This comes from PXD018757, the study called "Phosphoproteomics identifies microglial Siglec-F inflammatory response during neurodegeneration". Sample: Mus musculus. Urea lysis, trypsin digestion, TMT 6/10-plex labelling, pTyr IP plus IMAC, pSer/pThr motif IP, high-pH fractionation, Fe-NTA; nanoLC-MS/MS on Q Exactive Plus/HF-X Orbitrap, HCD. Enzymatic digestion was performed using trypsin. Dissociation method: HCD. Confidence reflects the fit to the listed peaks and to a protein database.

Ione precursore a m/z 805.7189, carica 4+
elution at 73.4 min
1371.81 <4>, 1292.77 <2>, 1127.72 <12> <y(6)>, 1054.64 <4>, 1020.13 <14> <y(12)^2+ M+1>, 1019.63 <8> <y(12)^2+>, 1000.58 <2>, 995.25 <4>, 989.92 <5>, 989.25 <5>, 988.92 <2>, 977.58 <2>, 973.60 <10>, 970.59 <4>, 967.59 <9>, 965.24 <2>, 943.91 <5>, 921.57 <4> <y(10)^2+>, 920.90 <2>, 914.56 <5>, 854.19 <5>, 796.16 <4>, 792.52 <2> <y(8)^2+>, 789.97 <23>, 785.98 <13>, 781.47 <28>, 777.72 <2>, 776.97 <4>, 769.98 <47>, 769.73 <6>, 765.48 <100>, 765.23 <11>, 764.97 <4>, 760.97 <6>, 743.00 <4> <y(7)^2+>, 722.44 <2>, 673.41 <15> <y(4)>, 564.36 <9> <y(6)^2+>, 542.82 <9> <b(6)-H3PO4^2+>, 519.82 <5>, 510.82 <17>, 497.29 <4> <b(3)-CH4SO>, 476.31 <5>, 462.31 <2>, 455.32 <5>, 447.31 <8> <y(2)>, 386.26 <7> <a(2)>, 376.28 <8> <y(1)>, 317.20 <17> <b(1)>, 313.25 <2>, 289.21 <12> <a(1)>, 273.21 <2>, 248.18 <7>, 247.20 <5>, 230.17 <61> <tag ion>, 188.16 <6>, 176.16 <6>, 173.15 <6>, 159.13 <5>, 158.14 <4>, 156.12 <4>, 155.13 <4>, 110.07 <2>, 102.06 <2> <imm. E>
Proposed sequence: [+229.1629]-SPM[+15.9949]PK[+229.1629]S[+79.9663]PVEEVK[+229.1629]PK[+229.1629]PEAK[+229.1629]
ID confidence: confident
Formula: C128[13C]20H249N27[15N]5O41PS | Monoisotopic mass: 3218.8364 Da | Explained intensity: 32% | Cleavages seen: 9 of 17 | Neutral mass: 3218.846 Da | Stretches of unproven order: P2-S6, P7-V8, P13-K14, P15-E16